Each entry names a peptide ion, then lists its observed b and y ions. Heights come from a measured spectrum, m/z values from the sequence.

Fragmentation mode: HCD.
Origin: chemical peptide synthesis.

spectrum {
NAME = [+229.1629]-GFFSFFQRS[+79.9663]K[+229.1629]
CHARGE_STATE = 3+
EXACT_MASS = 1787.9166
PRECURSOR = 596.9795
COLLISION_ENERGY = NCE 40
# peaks
(287.192;3.0) [b1]
(350.191;1.0) [y3++]
(376.276;100.0) [y1]
(434.260;5.0) [b2]
(543.274;1.0) [y2]
(581.328;6.0) [b3]
(623.832;5.0) [b8++]
(668.361;13.0) [b4]
(815.429;10.0) [b5]
(962.497;3.0) [b6]
(1090.556;2.0) [b7]
}

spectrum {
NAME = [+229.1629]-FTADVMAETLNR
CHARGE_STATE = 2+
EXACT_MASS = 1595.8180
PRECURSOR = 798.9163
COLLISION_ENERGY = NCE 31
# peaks
(175.119;87.5) [y1]
(377.239;62.5) [b1]
(478.286;25.0) [b2]
(503.294;50.0) [y4]
(664.350;100.0) [b4]
(763.419;37.5) [b5]
(834.414;12.5) [y7]
(894.459;12.5) [b6]
(933.482;37.5) [y8]
}

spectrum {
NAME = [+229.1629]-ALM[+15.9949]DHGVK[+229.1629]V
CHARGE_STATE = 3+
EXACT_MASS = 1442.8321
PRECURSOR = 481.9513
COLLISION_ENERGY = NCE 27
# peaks
(301.207;3.0) [b1]
(384.750;42.0) [y5++]
(407.210;73.0) [b5++]
(414.291;5.0) [b2]
(435.721;66.0) [b6++]
(442.264;9.0) [y6++]
(475.344;84.0) [y2]
(485.255;46.0) [b7++]
(515.781;2.0) [y7++]
(561.327;7.0) [b3]
(572.323;2.0) [y8++]
(574.413;28.0) [y3]
(631.434;100.0) [y4]
(676.354;23.0) [b4]
}

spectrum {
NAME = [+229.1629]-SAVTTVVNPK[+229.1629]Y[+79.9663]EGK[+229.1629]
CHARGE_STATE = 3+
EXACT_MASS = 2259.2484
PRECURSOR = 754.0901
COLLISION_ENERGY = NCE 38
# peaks
(317.202;28.0) [b1]
(376.276;17.0) [y1]
(388.239;41.0) [b2]
(433.297;35.0) [y2]
(487.308;44.0) [b3]
(562.340;17.0) [y3]
(588.355;26.0) [b4]
(630.344;100.0) [y6++]
(687.365;31.0) [y7++]
(689.403;41.0) [b5]
(728.450;46.0) [b10++]
(736.899;15.0) [y8++]
(786.434;6.0) [y9++]
(788.472;42.0) [b6]
(805.369;16.0) [y4]
(836.957;7.0) [y10++]
(849.965;5.0) [b11++]
(887.540;35.0) [b7]
(914.487;7.0) [b12++]
(937.015;3.0) [y12++]
(942.997;4.0) [b13++]
(972.534;5.0) [y13++]
(1001.583;25.0) [b8]
(1259.680;12.0) [y6]
(1373.723;6.0) [y7]
(1472.792;2.0) [y8]
(1571.860;2.0) [y9]
}

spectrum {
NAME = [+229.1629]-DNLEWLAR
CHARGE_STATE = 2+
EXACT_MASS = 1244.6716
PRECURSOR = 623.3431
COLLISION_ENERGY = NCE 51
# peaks
(175.119;74.0) [y1]
(246.156;14.0) [y2]
(345.197;54.0) [b1]
(359.240;6.0) [y3]
(459.240;100.0) [b2]
(545.319;20.0) [y4]
(572.324;49.0) [b3]
(674.362;7.0) [y5]
(701.367;51.0) [b4]
(787.446;2.0) [y6]
(887.446;2.0) [b5]
(901.489;3.0) [y7]
}

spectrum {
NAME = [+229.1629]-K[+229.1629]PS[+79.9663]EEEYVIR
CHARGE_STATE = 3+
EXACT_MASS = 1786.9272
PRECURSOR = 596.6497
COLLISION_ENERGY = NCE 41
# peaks
(175.119;100.0) [y1]
(288.203;12.0) [y2]
(294.218;30.0) [b1++]
(342.744;4.0) [b2++]
(387.271;7.0) [y3]
(550.335;29.0) [y4]
(587.428;19.0) [b1]
(619.807;3.0) [b6++]
(679.377;16.0) [y5]
(808.420;11.0) [y6]
(937.463;8.0) [y7]
}

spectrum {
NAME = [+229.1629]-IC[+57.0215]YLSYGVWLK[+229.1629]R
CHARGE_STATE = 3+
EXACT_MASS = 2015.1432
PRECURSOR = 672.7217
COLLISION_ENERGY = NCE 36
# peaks
(175.119;61.0) [y1]
(266.692;3.0) [y2++]
(323.234;4.0) [y3++]
(343.254;44.0) [b1]
(416.274;11.0) [y4++]
(465.808;5.0) [y5++]
(494.319;8.0) [y6++]
(503.285;28.0) [b2]
(532.377;6.0) [y2]
(575.850;12.0) [y7++]
(619.366;20.0) [y8++]
(666.348;39.0) [b3]
(675.908;11.0) [y9++]
(757.440;23.0) [y10++]
(779.432;31.0) [b4]
(831.540;23.0) [y4]
(837.455;100.0) [y11++]
(866.464;43.0) [b5]
(921.523;38.0) [b11++]
(987.630;26.0) [y6]
(1029.528;13.0) [b6]
(1086.549;49.0) [b7]
(1150.693;11.0) [y7]
(1185.618;39.0) [b8]
(1237.725;32.0) [y8]
(1350.810;13.0) [y9]
(1371.697;7.0) [b9]
(1484.781;5.0) [b10]
(1513.873;7.0) [y10]
(1673.903;4.0) [y11]
}

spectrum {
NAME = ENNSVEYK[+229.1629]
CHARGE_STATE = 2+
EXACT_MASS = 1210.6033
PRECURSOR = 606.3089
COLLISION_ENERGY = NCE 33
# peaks
(244.093;13.0) [b2]
(358.136;5.0) [b3]
(376.276;35.0) [y1]
(445.168;6.0) [b4]
(539.339;56.0) [y2]
(668.382;100.0) [y3]
(767.450;29.0) [y4]
(854.482;16.0) [y5]
(968.525;8.0) [y6]
}

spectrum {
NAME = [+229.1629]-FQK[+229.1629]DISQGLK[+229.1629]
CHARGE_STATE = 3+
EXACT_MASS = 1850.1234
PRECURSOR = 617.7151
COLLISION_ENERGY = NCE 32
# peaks
(376.276;25.5) [y1]
(377.239;7.8) [b1]
(431.781;5.9) [b3++]
(489.295;100.0) [b4++]
(489.360;7.8) [y2]
(505.297;2.0) [b2]
(545.837;23.5) [b5++]
(546.381;23.5) [y3]
(589.353;17.7) [b6++]
(653.382;19.6) [b7++]
(673.924;7.8) [y8++]
(674.440;15.7) [y4]
(681.893;13.7) [b8++]
(737.953;15.7) [y9++]
(738.435;17.7) [b9++]
(761.472;27.4) [y5]
(874.556;27.4) [y6]
(977.582;3.9) [b4]
(989.583;5.9) [y7]
}

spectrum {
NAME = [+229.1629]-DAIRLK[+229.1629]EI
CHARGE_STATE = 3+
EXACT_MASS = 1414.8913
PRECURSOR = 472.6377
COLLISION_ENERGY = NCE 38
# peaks
(132.102;11.0) [y1]
(261.145;1.0) [y2]
(343.213;29.0) [b4++]
(345.197;62.0) [b1]
(366.247;2.0) [y4++]
(399.755;3.0) [b5++]
(416.234;98.0) [b2]
(444.297;10.0) [y5++]
(500.839;11.0) [y6++]
(529.318;45.0) [b3]
(536.358;100.0) [y7++]
(618.402;42.0) [y3]
(731.486;25.0) [y4]
(798.503;6.0) [b5]
}

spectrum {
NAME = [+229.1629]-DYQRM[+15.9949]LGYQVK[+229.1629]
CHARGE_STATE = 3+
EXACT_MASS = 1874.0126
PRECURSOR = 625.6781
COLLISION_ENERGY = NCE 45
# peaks
(345.197;100.0) [b1]
(376.276;88.0) [y1]
(396.714;21.0) [b4++]
(475.344;47.0) [y2]
(508.260;60.0) [b2]
(603.403;23.0) [y3]
(636.319;44.0) [b3]
(766.466;13.0) [y4]
(792.420;5.0) [b4]
(823.488;19.0) [y5]
(936.572;6.0) [y6]
(1109.561;4.0) [b7]
(1499.751;6.0) [b10]
}